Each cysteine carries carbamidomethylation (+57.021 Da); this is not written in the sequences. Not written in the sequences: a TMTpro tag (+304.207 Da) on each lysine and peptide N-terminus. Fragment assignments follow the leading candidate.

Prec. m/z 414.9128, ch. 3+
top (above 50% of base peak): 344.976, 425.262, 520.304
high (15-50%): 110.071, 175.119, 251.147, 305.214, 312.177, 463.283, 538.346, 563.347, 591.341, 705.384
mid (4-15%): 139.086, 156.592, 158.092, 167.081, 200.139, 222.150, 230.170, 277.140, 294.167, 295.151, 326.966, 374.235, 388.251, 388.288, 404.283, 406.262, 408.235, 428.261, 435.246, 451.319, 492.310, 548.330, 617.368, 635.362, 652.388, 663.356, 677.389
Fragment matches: 110.071 immonium H, 156.592 y2^2, 158.092 y1-NH3, 175.119 y1, 294.167 y2-H2O, 295.151 y2-NH3, 305.214 intact tag, 312.177 y2, 408.235 y3-NH3, 425.262 y3, 635.362 y5-H2O
Candidates, best first: {"REVEIHR": 0.80}
Measured neutral mass: 1241.717 Da

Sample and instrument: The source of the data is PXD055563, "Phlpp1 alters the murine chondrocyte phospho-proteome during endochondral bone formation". The sample originates from Mus musculus. The sample: material: chondrocytes; extract: phosphopeptide enriched (Fe-NTA); fraction: 03. Protein digestion was performed with trypsin. The instrument used was Orbitrap Fusion Lumos.